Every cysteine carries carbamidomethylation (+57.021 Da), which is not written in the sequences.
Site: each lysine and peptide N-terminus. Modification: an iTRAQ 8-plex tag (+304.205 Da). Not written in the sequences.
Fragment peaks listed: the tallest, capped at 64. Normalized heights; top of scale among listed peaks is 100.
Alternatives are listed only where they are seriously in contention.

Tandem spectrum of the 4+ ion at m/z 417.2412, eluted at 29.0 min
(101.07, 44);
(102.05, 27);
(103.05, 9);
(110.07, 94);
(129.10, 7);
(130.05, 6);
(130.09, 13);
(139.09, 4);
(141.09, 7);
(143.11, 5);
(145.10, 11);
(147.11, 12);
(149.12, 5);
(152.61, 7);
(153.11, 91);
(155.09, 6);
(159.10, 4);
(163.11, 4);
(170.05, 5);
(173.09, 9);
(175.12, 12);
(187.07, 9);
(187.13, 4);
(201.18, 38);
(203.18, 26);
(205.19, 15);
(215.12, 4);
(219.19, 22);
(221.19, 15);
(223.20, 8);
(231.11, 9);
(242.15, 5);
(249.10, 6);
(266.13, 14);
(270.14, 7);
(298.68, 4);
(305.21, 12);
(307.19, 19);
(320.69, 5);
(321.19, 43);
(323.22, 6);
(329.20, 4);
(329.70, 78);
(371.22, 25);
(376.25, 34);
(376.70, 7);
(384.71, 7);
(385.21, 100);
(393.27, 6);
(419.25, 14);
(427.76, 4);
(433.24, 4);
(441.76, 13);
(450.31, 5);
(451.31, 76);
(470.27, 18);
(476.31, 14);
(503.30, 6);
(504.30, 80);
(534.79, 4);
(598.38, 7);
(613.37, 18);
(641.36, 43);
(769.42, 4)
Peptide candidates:
1) AQHQLGEFK (almost certain)
Molecular formula: C61[13C]14H120N20[15N]2O20 | Monoisotopic mass: 1664.9460 Da | Cleavages seen: 8 of 8 | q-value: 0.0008 | Organism: Capra hircus | Measured neutral mass: 1664.936 Da
Peak assignments:
101.07 imm(Q)
102.05 imm(E)
110.07 imm(H)
187.07 internal-GE
242.15 internal-QL
266.13 internal-QH
305.21 whole tag
321.19 b3²⁺
376.25 b1
376.70 b4-NH3²⁺
385.21 b4²⁺
433.24 b5-NH3²⁺
441.76 b5²⁺
451.31 y1
470.27 b6²⁺
476.31 a2
504.30 b2
534.79 b7²⁺
598.38 y2
613.37 a3
641.36 b3
769.42 b4

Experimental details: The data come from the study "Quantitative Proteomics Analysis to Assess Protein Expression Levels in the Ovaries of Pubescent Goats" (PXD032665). The analysed material came from Capra hircus. The study compares ovarian protein abundance between prepubertal and pubertal goats of an indigenous breed to find proteins linked to puberty onset. Left ovaries from three prepubertal and three pubertal goats were labelled with iTRAQ, pooled and analysed together by LC-MS/MS. Sample details: strain: Anhui white goat; material: ovary; itraq mix: prepubertal and pubertal ovaries. Digestion enzyme: trypsin. Instrument used: Q Exactive HF.